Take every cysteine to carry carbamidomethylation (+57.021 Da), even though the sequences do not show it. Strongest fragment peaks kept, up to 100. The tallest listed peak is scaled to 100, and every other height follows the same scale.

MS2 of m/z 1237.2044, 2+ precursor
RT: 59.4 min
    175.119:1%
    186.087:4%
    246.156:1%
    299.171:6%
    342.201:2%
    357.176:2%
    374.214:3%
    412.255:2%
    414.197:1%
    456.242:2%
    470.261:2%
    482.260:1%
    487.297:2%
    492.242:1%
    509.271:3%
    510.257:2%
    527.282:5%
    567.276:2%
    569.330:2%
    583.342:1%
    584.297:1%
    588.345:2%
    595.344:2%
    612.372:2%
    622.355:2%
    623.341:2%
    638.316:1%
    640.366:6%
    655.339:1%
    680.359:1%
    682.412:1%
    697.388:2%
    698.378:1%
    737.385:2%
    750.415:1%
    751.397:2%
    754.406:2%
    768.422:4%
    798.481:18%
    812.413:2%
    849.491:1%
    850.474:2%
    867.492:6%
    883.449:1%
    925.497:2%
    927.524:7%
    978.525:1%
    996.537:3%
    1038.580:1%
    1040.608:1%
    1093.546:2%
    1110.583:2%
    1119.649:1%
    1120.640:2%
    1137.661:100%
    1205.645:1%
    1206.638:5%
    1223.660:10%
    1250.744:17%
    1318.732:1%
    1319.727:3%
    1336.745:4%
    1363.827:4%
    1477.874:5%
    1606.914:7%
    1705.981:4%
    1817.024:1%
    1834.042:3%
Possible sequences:
1. GQLLDIQVENLIPIEPLTLQAR, very strong, 99%
Mods: none | Elemental formula: C111H189N29O34 | Precursor error: -0.4 ppm | Cleavages seen: 19 of 21 | From protein: UL16-binding protein 1 (ULBP1, Q9BZM6) | Protein's organism: Homo sapiens
Peak labels: y1 175.119; b2 186.087; y2 246.156; b3 299.171; int LLD 342.201; int DIQ 357.176; y3 374.214; b4 412.255; int DIQV 456.242; int QLLD 470.261; y4 487.297; b5-H2O 509.271; b5-NH3 510.257; b5 527.282; y5 588.345; a6 612.372; b6-H2O 622.355; b6-NH3 623.341; b6 640.366; y12²⁺ 682.412; b7-H2O 750.415; b7-NH3 751.397; b7 768.422; y7 798.481; b8-NH3 850.474; b8 867.492; y8 927.524; b9-H2O 978.525; b9 996.537; y9 1040.608; b10-NH3 1093.546; b10 1110.583; y10-H2O 1119.649; y10-NH3 1120.640; y10 1137.661; b11-H2O 1205.645; b11-NH3 1206.638; b11 1223.660; y11 1250.744; b12-H2O 1318.732; b12-NH3 1319.727; b12 1336.745; y12 1363.827; y13 1477.874; y14 1606.914; y15 1705.981; y16-NH3 1817.024; y16 1834.042

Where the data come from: The sample comes from Homo sapiens. Protein digestion was performed with trypsin. Precursor fragmentation: HCD.